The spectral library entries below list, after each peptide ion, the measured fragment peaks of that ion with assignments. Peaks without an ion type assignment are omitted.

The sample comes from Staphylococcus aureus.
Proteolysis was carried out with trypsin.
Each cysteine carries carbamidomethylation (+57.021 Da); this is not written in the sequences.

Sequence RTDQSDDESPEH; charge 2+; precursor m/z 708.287
[
110.072 = 317 = imm(H)
156.077 = 999 = y1
373.183 = 171 = b3
382.173 = 402 = y3
469.207 = 100 = y4
699.282 = 139 = parent-H2O 2+
703.294 = 109 = b6
818.324 = 161 = b7
947.366 = 199 = b8
1034.406 = 277 = b9
1232.498 = 152 = a11
1260.496 = 443 = b11
]
How sure: 0.99

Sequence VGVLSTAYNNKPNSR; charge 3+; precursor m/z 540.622
[
129.103 = 573 = a2
136.076 = 220 = imm(Y)
157.097 = 309 = b2
171.076 = 51 = int. ST-H2O
175.119 = 104 = y1
189.087 = 61 = int. ST
201.124 = 59 = int. LS
242.114 = 164 = int. STA-H2O
256.165 = 341 = b3
260.123 = 51 = int. STA
270.182 = 59 = int. GVL
415.221 = 59 = y7 2+
473.248 = 733 = y4
496.752 = 252 = y8 2+
532.270 = 224 = y9 2+
582.793 = 387 = y10 2+
601.343 = 173 = y5
617.799 = 144 = y11-NH3 2+
626.310 = 999 = y11 2+
673.849 = 94 = y12-H2O 2+
682.850 = 519 = y12 2+
715.385 = 153 = y6
760.895 = 312 = y14 2+
812.406 = 72 = y7-NH3
829.432 = 317 = y7
975.465 = 55 = y8-NH3
992.494 = 355 = y8
1063.526 = 202 = y9
1164.589 = 63 = y10
1251.617 = 106 = y11
]
How sure: 0.99